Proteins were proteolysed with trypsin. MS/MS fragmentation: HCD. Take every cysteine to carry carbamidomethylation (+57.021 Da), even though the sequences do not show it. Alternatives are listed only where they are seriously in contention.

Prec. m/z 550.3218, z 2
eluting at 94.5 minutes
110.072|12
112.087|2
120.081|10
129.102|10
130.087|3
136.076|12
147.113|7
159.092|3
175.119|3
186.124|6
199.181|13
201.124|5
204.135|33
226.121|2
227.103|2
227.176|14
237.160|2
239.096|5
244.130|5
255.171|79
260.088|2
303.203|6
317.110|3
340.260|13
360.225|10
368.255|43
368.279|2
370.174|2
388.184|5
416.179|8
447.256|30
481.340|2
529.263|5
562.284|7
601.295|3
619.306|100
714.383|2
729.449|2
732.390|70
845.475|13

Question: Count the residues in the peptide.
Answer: Length: 11 residues.

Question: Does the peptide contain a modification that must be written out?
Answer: Yes. Present: acetylation on the N-terminus.

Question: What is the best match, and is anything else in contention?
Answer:
- [+42.0106]-VIILGDSGVGK (prob. 99%)

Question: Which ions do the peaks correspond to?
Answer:
y1 147.11
y2 204.14
y3 303.20
y4 360.23
y5 447.26
y6 562.28
y7 619.31
y8 732.39
y9 845.48
b2 255.17
b3 368.26
b4 481.34
y1-18 129.10
y1-17 130.09
y2-18 186.12
y7-18 601.30
y8-18 714.38
b2-18 237.16
a2 227.18
a3 340.26
int. SGV-18 226.12
int. SGV 244.13
int. GDS 260.09
int. GDSG 317.11

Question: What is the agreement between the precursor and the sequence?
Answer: With a calculated m/z of 550.3215, the error comes to +0.5 ppm.

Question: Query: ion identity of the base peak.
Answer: At m/z 619.306: y7, corresponding to the last 7 residues (GDSGVGK), charge 1+.

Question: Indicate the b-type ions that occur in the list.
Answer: b2, b3 and b4.